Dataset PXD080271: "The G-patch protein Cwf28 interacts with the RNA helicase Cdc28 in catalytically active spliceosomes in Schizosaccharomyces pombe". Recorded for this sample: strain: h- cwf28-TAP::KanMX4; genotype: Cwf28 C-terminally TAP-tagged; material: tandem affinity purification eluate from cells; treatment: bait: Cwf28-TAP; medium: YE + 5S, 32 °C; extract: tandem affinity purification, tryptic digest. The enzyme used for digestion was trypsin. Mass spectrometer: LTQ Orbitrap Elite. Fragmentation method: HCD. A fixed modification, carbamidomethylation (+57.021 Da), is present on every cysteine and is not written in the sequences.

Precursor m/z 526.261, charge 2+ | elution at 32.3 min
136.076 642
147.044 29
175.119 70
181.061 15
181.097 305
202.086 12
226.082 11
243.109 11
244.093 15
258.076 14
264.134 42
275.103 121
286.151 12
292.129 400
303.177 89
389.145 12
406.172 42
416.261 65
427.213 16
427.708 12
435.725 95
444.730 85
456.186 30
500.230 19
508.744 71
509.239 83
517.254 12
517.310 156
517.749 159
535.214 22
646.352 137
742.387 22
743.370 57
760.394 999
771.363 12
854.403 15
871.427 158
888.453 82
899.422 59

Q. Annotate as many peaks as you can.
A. y1 (175.12) | y2 (303.18) | y3 (416.26) | y4 (517.31) | y5 (646.35) | y6 (760.39) | y7 (888.45) | y7^2+ (444.73) | b2 (292.13) | b3 (406.17) | b4 (535.21) | y2-NH3 (286.15) | y6-H2O (742.39) | y6-NH3 (743.37) | y7-NH3 (871.43) | y7-H2O^2+ (435.73) | b2-NH3 (275.10) | b3-NH3 (389.15) | a2 (264.13) | parent-H2O^2+ (517.25) | parent-NH3^2+ (517.75) | NE-H2O internal (226.08) | QN internal (243.11) | NE internal (244.09) | Imm-Y (136.08)

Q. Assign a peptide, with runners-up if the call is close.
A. YQNETIQR
Certainty: confident

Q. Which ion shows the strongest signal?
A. m/z 760.394 is labelled y6, which refers to the last 6 residues (NETIQR), charge 1+.

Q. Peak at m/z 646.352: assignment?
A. Assignment for m/z 646.352: y5, i.e. the last 5 residues (ETIQR), charge 1+.